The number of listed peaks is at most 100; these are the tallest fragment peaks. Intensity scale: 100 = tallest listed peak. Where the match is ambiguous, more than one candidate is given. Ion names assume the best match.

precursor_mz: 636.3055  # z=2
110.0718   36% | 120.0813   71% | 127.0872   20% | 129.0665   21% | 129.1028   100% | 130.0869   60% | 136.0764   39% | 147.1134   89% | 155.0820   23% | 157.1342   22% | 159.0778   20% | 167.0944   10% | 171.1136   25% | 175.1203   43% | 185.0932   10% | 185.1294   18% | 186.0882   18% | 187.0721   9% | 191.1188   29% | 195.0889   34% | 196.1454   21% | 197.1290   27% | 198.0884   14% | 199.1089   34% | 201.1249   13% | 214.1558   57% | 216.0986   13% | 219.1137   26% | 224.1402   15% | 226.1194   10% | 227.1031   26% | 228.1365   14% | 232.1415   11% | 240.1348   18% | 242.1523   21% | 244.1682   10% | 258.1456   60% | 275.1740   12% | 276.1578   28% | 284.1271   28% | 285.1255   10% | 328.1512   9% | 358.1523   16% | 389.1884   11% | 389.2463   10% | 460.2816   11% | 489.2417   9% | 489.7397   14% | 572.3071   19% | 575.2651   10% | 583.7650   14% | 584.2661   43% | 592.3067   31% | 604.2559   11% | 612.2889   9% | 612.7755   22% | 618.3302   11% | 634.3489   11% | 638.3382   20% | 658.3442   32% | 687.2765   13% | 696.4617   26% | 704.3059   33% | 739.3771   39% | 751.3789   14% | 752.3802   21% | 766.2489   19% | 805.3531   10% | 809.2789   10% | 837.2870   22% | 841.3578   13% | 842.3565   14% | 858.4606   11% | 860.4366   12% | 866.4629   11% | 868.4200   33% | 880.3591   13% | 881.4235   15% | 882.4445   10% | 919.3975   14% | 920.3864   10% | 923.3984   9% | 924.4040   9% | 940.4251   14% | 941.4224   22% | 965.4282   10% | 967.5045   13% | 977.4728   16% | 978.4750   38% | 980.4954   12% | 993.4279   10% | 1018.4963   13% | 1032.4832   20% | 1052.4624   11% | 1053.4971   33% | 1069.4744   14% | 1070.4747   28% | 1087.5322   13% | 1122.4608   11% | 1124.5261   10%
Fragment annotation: 175.1203 -> y1 +R, 232.1415 -> y2 +G, 592.3067 -> y6, 739.3771 -> y7 +F, 868.4200 -> y8 +E, 1053.4971 -> y10 +GQ, 219.1137 -> b2 +FA, 978.4750 -> y9-H2O, 489.7397 -> y9-H2O(2+), 191.1188 -> a2, 120.0813 -> immonium F
Top candidate: FAGQEFGTTTGR
Conf.: 0.95
Mods: none
Calculated monoisotopic mass: 1270.5942 Da
Mass error: +1.8 ppm
Share of listed intensity explained: 17%
Observed mass: 1270.596 Da
Residues the ladder does not order: F1-A2, G3-Q4, G7-T10

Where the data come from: Digestion protease: trypsin. The spectra were recorded with HCD fragmentation.